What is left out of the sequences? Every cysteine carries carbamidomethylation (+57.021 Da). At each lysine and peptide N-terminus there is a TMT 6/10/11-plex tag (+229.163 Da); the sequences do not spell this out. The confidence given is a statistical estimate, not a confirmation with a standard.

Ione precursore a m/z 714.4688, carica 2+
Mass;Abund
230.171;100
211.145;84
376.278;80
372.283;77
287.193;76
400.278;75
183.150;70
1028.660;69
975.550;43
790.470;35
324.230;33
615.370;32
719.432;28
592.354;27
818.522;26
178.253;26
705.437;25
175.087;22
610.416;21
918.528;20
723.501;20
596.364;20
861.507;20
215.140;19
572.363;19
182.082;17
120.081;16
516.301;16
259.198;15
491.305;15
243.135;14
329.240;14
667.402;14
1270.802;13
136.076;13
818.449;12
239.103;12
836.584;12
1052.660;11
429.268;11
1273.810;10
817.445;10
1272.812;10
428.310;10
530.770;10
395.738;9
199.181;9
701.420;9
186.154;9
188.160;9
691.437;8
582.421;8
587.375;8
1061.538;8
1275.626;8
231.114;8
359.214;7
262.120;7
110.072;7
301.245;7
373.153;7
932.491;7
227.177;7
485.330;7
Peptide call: GIPILLTDK [0.99]
Elemental formula: C61[13C]8H120N12[15N]2O17; Theoretical neutral mass: 1426.9165 Da; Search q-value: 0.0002; Species: Desulfitobacterium hafniense; Measured neutral mass: 1426.923 Da; Order taken from the database: P3-I4
Annotation:
cleaved tag: 230.171
y1: 376.278
a2: 372.283
b1: 287.193
b2: 400.278
y7: 1028.660
internal IPI: 324.230
y3: 592.354
y5: 818.522
y4: 705.437
b4: 610.416
b5: 723.501
a1: 259.198
y2: 491.305
b6: 836.584
b8: 1052.660
a4: 582.421

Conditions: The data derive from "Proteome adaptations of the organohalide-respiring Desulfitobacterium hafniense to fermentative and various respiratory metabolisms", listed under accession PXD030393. Organism(s): Desulfitobacterium hafniense DCB-2. Experimental condition: strain: DCB-2; material: cells; extract: OFF-Gel peptide fraction; fraction: 02. Proteins were subjected to digestion with trypsin. Spectra were acquired by HCD fragmentation; the instrument was Orbitrap Fusion Lumos.